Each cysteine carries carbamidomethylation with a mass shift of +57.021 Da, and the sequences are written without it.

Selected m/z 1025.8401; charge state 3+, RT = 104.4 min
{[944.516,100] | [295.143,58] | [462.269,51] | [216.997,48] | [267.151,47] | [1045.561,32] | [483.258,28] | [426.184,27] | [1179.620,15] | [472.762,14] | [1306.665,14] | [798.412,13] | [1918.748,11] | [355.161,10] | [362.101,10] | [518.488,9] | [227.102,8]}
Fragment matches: y4 = 462.269; y8 = 944.516; y8++ = 472.762; y9 = 1045.561; b2 = 295.143; b3 = 426.184; b10 = 1179.620; a2 = 267.151; PE internal = 227.102; PEQ internal = 355.161; DDM internal = 362.101
Assignment: FFMVDKQGLLFDDMDDLTPEQKPFAK
Match confidence: tentative
Measured neutral mass: 3074.498 Da

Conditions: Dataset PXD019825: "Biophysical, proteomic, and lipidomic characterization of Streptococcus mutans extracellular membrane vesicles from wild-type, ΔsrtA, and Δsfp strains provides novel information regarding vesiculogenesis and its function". Sample: Streptococcus mutans serotype C. Recorded for this sample: material: cytoplasmic membrane; medium: Terleckyj defined medium; genotype: srtA deletion. Digest: trypsin. Spectrometer: Q Exactive HF.